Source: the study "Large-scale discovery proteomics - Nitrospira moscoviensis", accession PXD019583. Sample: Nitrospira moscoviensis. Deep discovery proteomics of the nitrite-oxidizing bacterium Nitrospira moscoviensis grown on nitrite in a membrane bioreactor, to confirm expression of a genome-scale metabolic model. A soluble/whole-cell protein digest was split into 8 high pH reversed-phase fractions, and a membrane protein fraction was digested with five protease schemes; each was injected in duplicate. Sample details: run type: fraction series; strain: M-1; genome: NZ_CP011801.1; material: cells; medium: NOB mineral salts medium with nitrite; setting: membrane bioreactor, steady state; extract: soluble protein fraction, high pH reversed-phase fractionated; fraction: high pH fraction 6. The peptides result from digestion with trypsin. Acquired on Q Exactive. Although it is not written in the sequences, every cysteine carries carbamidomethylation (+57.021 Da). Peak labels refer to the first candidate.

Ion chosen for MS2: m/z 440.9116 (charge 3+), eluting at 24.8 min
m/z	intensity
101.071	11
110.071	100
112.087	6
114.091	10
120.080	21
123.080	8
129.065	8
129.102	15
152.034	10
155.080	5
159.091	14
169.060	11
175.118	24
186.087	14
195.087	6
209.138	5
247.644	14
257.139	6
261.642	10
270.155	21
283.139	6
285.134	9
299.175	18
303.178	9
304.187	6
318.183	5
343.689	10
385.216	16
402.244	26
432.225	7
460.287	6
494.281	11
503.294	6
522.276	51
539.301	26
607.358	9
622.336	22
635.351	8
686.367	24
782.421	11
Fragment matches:
175.12 y1 +R
303.18 y2 +Q
402.24 y3 +V
539.30 y4 +H
270.16 y4^2+
686.37 y5 +F
343.69 y5^2+
385.22 b3 +LRD
522.28 b4 +H
261.64 b4^2+
635.35 b5 +I
318.18 b5^2+
782.42 b6 +F
494.28 a4
257.14 FH-CO internal
285.13 FH internal
101.07 imm Q
110.07 imm H
112.09 imm R-NH3
120.08 imm F
Sequences that fit: {"LRDHIFHVQR": "confident"}
Modified residues: none; Elemental formula: C59H93N21O14; Matched intensity: 67%; Order taken from the database: L1-D3